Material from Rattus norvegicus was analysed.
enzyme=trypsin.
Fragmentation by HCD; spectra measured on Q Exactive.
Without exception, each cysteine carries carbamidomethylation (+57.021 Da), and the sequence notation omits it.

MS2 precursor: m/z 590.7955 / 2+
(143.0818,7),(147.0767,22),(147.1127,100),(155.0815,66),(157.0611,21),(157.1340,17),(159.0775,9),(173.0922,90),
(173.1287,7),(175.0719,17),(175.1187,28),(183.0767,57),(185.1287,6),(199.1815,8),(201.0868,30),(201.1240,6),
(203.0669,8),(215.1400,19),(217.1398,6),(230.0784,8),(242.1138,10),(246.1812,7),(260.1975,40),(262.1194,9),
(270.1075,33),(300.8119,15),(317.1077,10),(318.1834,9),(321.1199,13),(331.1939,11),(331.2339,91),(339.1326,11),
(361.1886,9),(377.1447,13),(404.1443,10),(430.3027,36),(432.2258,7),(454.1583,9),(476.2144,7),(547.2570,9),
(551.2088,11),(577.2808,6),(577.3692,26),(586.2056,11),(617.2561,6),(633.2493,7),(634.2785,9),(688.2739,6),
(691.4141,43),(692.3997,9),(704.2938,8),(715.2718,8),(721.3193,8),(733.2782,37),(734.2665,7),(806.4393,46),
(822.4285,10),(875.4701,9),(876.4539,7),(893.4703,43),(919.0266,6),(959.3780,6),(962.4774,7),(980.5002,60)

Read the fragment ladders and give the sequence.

The precursor at m/z 590.7955, charge 2+, has a neutral mass of 1179.576 Da.

y ladder (C-terminus first), start = water + proton (19.018):
y1 147.1127: +128.0949 = K
y2 260.1975: +113.0848 = L/I
y3 331.2339: +71.0364 = A
y4 430.3027: +99.0688 = V
y5 577.3692: +147.0665 = F
y6 691.4141: +114.0449 = N
y7 806.4393: +115.0252 = D
y8 893.4703: +87.0310 = S
y9 980.5002: +87.0299 = S
MH+ - last y ion: 200.08 = possibly A + E (order not shown)

Reading, N- to C-terminus: (200.08 Da)SSDNFVALK (unresolved stretches are given as masses). I and L are not distinguished.

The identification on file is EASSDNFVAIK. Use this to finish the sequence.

Gap 200.08 -> EA (200.080)
Its calculated mass is 1179.577 Da, and the precursor gives 1179.576.

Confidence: 99%
What each peak is:
147.0767	internal-SS-CO
147.1127	y1
157.0611	internal-SS-H2O
157.1340	internal-AI-CO
159.0775	internal-AS
173.0922	a2
175.0719	internal-SS
183.0767	b2-H2O
185.1287	internal-AI
201.0868	b2
203.0669	internal-SD
230.0784	internal-DN
260.1975	y2
262.1194	internal-NF
270.1075	b3-H2O
317.1077	internal-SDN
318.1834	internal-FVA
331.2339	y3
361.1886	internal-NFV
377.1447	internal-DNF
404.1443	internal-SSDN
430.3027	y4
432.2258	internal-NFVA
476.2144	internal-DNFV
577.3692	y5
586.2056	b6-H2O
691.4141	y6
733.2782	b7-H2O
734.2665	b7-NH3
806.4393	y7
876.4539	y8-NH3
893.4703	y8
980.5002	y9